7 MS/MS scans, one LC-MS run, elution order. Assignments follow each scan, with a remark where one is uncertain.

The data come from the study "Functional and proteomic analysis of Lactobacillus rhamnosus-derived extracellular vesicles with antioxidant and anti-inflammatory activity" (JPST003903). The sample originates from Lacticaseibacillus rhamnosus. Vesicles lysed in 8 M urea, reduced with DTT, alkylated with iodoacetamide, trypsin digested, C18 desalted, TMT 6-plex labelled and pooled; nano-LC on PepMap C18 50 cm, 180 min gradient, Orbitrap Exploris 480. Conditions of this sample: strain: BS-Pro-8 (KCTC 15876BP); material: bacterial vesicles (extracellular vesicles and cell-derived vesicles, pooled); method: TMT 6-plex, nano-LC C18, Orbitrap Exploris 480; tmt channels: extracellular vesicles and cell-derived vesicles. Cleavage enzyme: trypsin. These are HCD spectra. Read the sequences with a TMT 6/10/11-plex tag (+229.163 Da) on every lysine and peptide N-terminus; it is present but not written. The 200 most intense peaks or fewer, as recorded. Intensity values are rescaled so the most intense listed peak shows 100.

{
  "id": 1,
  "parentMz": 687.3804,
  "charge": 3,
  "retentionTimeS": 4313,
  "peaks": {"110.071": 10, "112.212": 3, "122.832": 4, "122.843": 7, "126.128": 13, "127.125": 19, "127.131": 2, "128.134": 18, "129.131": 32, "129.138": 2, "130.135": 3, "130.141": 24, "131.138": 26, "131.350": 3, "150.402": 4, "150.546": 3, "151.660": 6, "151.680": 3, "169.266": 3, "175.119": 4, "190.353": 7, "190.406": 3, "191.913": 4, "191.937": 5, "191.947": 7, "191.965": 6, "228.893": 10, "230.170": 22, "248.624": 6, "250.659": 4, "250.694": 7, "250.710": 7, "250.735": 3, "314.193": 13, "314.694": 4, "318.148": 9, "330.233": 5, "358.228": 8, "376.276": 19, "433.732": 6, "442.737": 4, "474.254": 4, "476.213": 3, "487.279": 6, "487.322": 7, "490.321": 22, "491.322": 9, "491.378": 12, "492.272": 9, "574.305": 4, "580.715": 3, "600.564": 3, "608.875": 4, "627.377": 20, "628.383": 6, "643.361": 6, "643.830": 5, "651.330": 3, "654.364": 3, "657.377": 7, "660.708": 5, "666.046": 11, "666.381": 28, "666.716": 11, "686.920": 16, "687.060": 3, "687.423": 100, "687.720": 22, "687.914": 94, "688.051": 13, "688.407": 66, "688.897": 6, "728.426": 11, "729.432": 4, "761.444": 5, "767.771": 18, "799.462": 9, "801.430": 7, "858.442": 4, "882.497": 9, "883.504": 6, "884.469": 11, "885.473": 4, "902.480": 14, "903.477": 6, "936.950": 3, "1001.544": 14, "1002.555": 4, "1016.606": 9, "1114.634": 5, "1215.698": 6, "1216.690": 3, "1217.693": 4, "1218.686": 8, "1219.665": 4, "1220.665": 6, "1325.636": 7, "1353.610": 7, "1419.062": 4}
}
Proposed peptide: INAN[Deamidated]GTTVIM[Oxidation]ATHNK
ID confidence: 0.90
Also possible: IN[Deamidated]ANGTTVIM[Oxidation]ATHNK - 0.10
Positional isomers that this scan does not fully resolve.
Chemical formula: C82[13C]8H152N22[15N]2O28S | Protein: Cell division ATP-binding protein FtsE (ftsE, A0A2A5L6V2)
Peak assignments for the leading candidate: 129.131 reporter, 131.138 reporter, 130.141 reporter, 230.170 cleaved tag, 490.321 y2+, 627.377 y3+, 376.276 y1+, 127.125 reporter, 128.134 reporter, 902.480 b7+, 1001.544 b8+, 126.128 reporter, 314.193 y3++, 884.469 b7-H2O+, 728.426 y4+, 666.046 precursor-CH4SO+++, 110.071 imm(H), 882.497 y6-CH4SO+, 491.322 y2+ 13C, 799.462 y5+, 801.430 b6+, 883.504 y6-CH4SO+ 13C, 903.477 b7+ 13C, 628.383 y3+ 13C, 643.361 b4+, 1114.634 b9+, 1002.555 b8+ 13C, 729.432 y4+ 13C, 885.473 b7-H2O+ 13C, 314.694 y3++ 13C, 130.135 reporter, 127.131 reporter, 129.138 reporter

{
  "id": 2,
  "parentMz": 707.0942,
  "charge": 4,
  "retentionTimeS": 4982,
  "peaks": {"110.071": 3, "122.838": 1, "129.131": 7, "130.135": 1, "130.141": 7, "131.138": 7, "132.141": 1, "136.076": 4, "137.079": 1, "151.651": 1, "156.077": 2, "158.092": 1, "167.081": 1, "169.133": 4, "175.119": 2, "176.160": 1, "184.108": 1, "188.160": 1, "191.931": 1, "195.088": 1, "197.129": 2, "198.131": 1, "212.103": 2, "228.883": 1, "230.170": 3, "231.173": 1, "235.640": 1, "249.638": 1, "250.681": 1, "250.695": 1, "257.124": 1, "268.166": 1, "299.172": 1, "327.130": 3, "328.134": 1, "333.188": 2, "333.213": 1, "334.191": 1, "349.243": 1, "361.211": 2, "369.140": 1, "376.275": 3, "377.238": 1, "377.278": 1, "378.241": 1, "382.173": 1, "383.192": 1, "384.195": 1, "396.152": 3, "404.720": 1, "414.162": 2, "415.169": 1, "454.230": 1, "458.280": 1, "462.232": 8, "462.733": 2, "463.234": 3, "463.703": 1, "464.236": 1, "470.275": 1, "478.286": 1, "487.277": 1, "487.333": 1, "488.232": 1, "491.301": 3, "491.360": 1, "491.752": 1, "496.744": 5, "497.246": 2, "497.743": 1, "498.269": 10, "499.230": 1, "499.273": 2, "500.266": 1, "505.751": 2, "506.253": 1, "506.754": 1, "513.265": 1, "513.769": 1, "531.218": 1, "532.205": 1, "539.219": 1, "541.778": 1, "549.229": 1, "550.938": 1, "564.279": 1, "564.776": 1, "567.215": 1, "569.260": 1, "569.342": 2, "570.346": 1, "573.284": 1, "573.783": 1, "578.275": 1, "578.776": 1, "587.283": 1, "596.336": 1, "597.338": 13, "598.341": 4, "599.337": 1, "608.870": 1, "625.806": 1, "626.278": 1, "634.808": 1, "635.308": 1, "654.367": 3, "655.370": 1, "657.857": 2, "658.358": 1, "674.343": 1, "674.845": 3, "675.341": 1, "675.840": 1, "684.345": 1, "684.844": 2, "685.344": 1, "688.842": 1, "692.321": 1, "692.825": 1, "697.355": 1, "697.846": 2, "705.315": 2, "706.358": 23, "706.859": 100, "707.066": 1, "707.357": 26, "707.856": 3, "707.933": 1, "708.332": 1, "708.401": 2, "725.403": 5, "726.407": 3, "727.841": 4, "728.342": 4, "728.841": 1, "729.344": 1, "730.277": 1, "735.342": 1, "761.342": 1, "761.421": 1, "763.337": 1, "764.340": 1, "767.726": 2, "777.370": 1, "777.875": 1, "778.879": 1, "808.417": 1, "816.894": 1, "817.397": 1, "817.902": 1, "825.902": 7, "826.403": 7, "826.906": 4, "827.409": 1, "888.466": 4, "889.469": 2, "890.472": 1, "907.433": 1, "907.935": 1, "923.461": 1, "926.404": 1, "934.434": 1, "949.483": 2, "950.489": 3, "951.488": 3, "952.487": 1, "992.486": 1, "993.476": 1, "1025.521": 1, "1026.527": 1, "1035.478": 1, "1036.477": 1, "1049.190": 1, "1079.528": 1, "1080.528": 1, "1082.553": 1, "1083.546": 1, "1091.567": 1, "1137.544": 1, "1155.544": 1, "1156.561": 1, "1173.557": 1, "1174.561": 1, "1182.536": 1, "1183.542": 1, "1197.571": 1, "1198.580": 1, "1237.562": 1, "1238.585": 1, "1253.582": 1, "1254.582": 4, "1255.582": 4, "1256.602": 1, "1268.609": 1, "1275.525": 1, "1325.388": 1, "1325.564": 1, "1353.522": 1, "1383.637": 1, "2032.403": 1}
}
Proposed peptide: MHVPNDSYPVADADGHYAYDK as its M+2 isotope
ID confidence: 0.99
Chemical formula: C120[13C]8H185N29[15N]2O39S
Peak assignments: 597.338 b3+, 498.269 b2+, 462.232 b6++, 129.131 reporter, 131.138 reporter, 130.141 reporter, 826.403 y13++ 13C, 825.902 y13++, 496.744 b7-H2O++, 725.403 y4+, 888.466 y5+, 598.341 b3+ 13C, 169.133 int. VP-CO, 1254.582 b9-NH3+ 13C, 727.841 y11++, 1255.582 b9-NH3+ 13C2, 728.342 y11++ 13C, 136.076 imm(Y), 826.906 y13++ 13C2, 376.275 y1+, 654.367 y3+, 230.170 cleaved tag, 327.130 int. PND, 463.234 b6++ 13C2, 110.071 imm(H), 491.301 y2+, 726.407 y4+ 13C, 499.273 b2+ 13C, 889.469 y5+ 13C, 497.246 b7-H2O++ 13C, 505.751 b7++, 197.129 int. VP, 569.342 a3+, 414.162 int. PNDS, 361.211 b1+, 212.103 int. PN, 462.733 b6++ 13C, 777.370 y12++, 1082.553 y7+, 655.370 y3+ 13C, 506.253 b7++ 13C, 777.875 y12++ 13C, 383.192 int. PVAD, 541.778 y7++, 827.409 y13++ 13C3, 817.397 y13-H2O++ 13C, 728.841 y11++ 13C2, 634.808 y9++, 1253.582 b9-NH3+, 470.275 a2+, 692.321 y10++, 1197.571 y8+, 578.776 b8-H2O++ 13C, 130.135 reporter, 1173.557 b8+, 890.472 y5+ 13C2, 550.938 y13+++, 692.825 y10++ 13C, 1198.580 y8+ 13C, 299.172 b3++, 907.935 y14++ 13C, 1025.521 y6+, 578.275 b8-H2O++, 377.278 y1+ 13C, 992.486 b7-H2O+, 1174.561 b8+ 13C, 132.141 reporter 13C, 569.260 int. PVADAD, 328.134 int. PND 13C, 513.265 y6++, 497.743 b7-H2O++ 13C2, 268.166 int. PVA, 231.173 cleaved tag 13C, 184.108 int. PN-CO, 249.638 b2++, 816.894 y13-H2O++, 1268.609 y9+, 195.088 int. GH, 333.213 a1+, 907.433 y14++, 1383.637 y10+, 1026.527 y6+ 13C, 404.720 b5++, 923.461 b6+, 454.230 int. PVADA, 587.283 b8++, 513.769 y6++ 13C, 384.195 int. PVAD 13C, 817.902 y13-H2O++ 13C2, 137.079 imm(Y) 13C, 506.754 b7++ 13C2, 729.344 y11++ 13C3, 570.346 a3+ 13C, 625.806 y9-H2O++, 635.308 y9++ 13C, 198.131 int. VP 13C, 1155.544 b8-H2O+, 415.169 int. PNDS 13C

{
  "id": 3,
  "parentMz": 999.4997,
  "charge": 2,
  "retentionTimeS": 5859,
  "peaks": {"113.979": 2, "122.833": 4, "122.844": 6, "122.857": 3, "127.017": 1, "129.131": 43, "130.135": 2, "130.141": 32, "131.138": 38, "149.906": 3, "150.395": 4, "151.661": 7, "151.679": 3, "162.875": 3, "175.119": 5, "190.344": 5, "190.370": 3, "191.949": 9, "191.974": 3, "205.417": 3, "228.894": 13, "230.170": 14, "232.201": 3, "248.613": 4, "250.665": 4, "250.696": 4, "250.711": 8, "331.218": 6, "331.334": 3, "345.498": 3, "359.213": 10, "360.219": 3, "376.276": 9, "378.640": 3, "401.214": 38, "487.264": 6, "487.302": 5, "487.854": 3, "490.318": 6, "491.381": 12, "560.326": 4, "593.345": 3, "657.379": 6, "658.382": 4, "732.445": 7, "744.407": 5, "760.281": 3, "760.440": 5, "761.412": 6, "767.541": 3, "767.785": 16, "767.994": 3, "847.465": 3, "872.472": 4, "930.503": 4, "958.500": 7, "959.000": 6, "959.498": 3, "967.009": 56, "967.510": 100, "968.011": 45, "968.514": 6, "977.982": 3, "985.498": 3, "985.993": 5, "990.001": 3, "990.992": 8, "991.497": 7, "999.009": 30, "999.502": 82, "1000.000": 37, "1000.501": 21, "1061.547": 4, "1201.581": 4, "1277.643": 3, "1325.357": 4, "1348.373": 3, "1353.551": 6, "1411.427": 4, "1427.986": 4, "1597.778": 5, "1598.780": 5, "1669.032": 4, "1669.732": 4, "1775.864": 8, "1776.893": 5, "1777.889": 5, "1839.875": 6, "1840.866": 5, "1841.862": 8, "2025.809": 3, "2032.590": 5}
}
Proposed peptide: EQGLSQMM[Oxidation]DELNK as its M+1 isotope
ID confidence: 0.60
Also possible: EQGLSQM[Oxidation]MDELNK as its M+1 isotope - 0.10; none of these - 0.30
Positional isomers that this scan does not fully resolve.
Peak assignments for the leading candidate: 967.510 precursor-CH4SO++ 13C, 999.502 precursor++ 13C, 967.009 precursor-CH4SO++, 968.011 precursor-CH4SO++ 13C2, 129.131 reporter, 131.138 reporter, 1000.000 precursor++ 13C2, 130.141 reporter, 999.009 precursor++, 1000.501 precursor++ 13C3, 230.170 cleaved tag, 359.213 b1+, 376.276 y1+, 732.445 y4+, 487.264 b2+, 657.379 b4+, 968.514 precursor-CH4SO++ 13C3, 331.218 a1+, 490.318 y2+, 744.407 b5+, 930.503 y6-CH4SO+, 1061.547 y7-CH4SO+, 658.382 b4+ 13C, 872.472 b6+, 990.001 precursor-H2O++, 847.465 y5+, 360.219 b1+ 13C, 985.498 b7-H2O+, 130.135 reporter

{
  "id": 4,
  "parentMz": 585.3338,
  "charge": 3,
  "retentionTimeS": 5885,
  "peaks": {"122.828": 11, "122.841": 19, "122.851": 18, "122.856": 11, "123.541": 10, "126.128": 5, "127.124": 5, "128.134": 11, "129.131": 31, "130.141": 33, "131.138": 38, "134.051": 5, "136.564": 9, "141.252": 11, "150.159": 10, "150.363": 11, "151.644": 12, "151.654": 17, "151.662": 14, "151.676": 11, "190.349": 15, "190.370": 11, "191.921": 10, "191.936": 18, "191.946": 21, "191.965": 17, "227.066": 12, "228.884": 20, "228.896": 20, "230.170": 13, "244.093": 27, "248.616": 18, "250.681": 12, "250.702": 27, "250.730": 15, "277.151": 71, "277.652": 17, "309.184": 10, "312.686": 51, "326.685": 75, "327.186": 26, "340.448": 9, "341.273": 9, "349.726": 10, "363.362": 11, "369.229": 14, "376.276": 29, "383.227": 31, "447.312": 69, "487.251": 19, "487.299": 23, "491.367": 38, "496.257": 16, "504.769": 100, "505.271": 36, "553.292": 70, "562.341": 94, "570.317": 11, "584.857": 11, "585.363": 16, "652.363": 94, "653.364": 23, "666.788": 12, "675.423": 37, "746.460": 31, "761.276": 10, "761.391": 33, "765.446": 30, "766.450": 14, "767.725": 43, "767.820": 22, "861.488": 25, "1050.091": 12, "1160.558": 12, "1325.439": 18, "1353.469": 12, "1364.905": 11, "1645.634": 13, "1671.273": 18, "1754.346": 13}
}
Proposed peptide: AHDVIQN[Deamidated]ALDAK
ID confidence: 0.90
Chemical formula: C71[13C]8H130N18[15N]2O24
Peak assignments: 504.769 b7++, 652.363 b4+, 562.341 y3+, 326.685 b4++, 277.151 b3++, 553.292 b3+, 447.312 y2+, 131.138 reporter, 675.423 y4+, 505.271 b7++ 13C, 130.141 reporter, 383.227 b5++, 129.131 reporter, 746.460 y5+, 765.446 b5+, 376.276 y1+, 244.093 int. QN[Deamidated], 327.186 b4++ 13C, 861.488 y6+, 653.364 b4+ 13C, 277.652 b3++ 13C, 496.257 b7-NH3++, 766.450 b5+ 13C, 230.170 cleaved tag, 128.134 reporter, 126.128 reporter, 127.124 reporter

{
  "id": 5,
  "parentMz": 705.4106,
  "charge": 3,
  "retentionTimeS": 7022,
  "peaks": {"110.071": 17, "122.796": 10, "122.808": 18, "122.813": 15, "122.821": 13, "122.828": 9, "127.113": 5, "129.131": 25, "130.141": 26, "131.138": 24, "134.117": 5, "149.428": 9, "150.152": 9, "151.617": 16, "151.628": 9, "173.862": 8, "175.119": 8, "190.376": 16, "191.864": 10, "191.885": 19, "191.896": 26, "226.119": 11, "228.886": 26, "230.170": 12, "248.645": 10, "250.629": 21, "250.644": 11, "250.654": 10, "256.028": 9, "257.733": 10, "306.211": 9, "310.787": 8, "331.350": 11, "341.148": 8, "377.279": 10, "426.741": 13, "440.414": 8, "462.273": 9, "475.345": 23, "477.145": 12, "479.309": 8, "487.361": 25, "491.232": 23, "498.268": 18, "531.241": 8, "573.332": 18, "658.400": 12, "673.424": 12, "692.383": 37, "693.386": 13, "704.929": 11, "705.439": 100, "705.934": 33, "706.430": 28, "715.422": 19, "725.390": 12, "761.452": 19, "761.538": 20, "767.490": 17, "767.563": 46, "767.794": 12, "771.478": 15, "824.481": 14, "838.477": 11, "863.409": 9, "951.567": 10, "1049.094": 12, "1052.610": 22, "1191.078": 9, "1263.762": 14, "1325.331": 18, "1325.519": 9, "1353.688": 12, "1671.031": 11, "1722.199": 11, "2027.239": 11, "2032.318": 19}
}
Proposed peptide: TVVEGHPLTILNLPPER
ID confidence: 0.99
Chemical formula: C93[13C]4H161N24[15N]O27 | Specificity: one end was not made by the enzyme
Peak assignments: 130.141 reporter, 129.131 reporter, 131.138 reporter, 1052.610 y9+, 715.422 b5+, 498.268 y4+, 573.332 b9-H2O++, 110.071 imm(H), 426.741 b6++, 230.170 cleaved tag, 658.400 b4+, 725.390 y6+, 838.477 y7+, 951.567 y8+, 175.119 y1+

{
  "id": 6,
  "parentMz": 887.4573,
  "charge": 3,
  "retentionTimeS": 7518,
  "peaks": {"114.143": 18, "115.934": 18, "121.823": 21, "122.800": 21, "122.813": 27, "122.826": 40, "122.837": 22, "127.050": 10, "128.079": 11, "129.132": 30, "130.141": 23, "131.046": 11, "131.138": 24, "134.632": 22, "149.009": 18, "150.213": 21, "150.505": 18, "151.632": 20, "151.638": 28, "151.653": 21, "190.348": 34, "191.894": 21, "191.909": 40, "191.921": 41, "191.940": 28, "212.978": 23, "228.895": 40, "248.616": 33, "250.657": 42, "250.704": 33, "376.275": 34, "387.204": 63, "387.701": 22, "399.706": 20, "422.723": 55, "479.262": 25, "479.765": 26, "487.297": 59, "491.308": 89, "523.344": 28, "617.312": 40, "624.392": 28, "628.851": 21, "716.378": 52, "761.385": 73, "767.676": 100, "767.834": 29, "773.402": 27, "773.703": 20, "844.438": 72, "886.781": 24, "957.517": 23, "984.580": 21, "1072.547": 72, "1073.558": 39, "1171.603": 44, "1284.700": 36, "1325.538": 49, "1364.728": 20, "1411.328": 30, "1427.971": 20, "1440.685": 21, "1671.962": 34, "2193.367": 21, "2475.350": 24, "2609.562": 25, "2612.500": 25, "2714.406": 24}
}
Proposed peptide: N[Deamidated]GTNVGAIDVISGATDSSM[Oxidation]TFK
ID confidence: 0.75
Also possible: NGTN[Deamidated]VGAIDVISGATDSSM[Oxidation]TFK - 0.20
Positional isomers that this scan does not fully resolve.
Protein: FMN-binding domain-containing protein (BWR10_11045, A0A0E3CLJ0)
Peak assignments for the leading candidate: 844.438 b7+, 1072.547 b9+, 716.378 b5+, 1171.603 b10+, 617.312 b4+, 1073.558 b9+ 13C, 1284.700 b11+, 376.275 y1+, 129.132 reporter, 624.392 y3+, 523.344 y2+, 773.402 b6+, 131.138 reporter, 130.141 reporter, 957.517 b8+

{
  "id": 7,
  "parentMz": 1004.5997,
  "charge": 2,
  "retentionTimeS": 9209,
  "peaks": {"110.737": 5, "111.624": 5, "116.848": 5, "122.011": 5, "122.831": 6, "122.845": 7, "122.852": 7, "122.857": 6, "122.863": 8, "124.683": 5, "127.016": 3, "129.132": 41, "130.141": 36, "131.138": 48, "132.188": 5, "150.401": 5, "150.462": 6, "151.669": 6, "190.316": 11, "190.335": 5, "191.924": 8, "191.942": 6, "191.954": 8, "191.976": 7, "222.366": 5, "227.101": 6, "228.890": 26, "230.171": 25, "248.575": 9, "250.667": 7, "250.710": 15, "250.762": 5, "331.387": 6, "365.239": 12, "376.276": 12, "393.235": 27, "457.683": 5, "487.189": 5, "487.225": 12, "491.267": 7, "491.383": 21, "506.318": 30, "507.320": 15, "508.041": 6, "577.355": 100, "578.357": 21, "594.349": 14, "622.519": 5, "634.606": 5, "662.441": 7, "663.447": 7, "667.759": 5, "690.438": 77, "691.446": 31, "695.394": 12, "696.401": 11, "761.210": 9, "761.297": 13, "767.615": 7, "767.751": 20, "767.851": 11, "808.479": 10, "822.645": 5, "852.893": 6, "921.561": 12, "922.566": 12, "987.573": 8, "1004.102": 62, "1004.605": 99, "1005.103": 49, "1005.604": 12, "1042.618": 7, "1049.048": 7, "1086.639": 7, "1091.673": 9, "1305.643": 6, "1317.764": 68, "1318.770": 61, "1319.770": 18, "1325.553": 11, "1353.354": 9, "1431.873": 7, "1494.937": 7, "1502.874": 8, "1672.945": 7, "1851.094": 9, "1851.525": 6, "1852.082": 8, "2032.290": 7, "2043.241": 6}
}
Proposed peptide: YLAIPEAVLITSMK as its M+1 isotope
ID confidence: 0.99
Chemical formula: C88[13C]8H161N17[15N]2O24S | Protein: Glycine--tRNA ligase beta subunit (glyS, A0AAQ2MWV7)
Peak assignments: 577.355 b3+, 1004.605 precursor++ 13C, 690.438 b4+, 1317.764 y10+, 1004.102 precursor++, 1318.770 y10+ 13C, 1005.103 precursor++ 13C2, 131.138 reporter, 129.132 reporter, 130.141 reporter, 691.446 b4+ 13C, 506.318 b2+, 393.235 b1+, 230.171 cleaved tag, 578.357 b3+ 13C, 1319.770 y10+ 13C2, 507.320 b2+ 13C, 594.349 y3+, 695.394 y4+, 921.561 y6+, 922.566 y6+ 13C, 1005.604 precursor++ 13C3, 376.276 y1+, 365.239 a1+, 696.401 y4+ 13C, 808.479 y5+, 1091.673 y8+, 987.573 b7+, 1086.639 b8+, 662.441 a4+, 663.447 a4+ 13C, 227.101 int. PE